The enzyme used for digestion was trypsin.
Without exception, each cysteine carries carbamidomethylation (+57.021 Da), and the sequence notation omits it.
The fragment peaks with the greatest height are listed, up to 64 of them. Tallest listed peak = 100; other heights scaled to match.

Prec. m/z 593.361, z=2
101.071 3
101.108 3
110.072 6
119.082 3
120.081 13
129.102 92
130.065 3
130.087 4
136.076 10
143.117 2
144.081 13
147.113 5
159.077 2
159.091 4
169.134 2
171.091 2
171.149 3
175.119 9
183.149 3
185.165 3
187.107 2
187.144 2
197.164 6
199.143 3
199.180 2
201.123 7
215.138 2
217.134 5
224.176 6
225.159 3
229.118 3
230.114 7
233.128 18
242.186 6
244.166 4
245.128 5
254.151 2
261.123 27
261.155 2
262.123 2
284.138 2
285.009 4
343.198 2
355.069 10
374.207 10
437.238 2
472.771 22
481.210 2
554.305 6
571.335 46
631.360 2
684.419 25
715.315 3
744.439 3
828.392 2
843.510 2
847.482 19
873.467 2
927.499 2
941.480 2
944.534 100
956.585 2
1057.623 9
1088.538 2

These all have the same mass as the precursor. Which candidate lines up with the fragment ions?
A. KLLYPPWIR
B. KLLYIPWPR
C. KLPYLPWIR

C (KLPYLPWIR).

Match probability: 99%
Fragment matches: 101.108 = a1, 136.076 = imm. Y, 159.091 = imm. W, 175.119 = y1, 224.176 = b2-H2O, 225.159 = b2-NH3, 233.128 = PY-CO internal, 242.186 = b2, 261.123 = PY internal, 284.138 = PW internal, 374.207 = LPY internal, 472.771 = y7^2, 554.305 = y4-NH3, 571.335 = y4, 684.419 = y5, 847.482 = y6, 944.534 = y7, 1057.623 = y8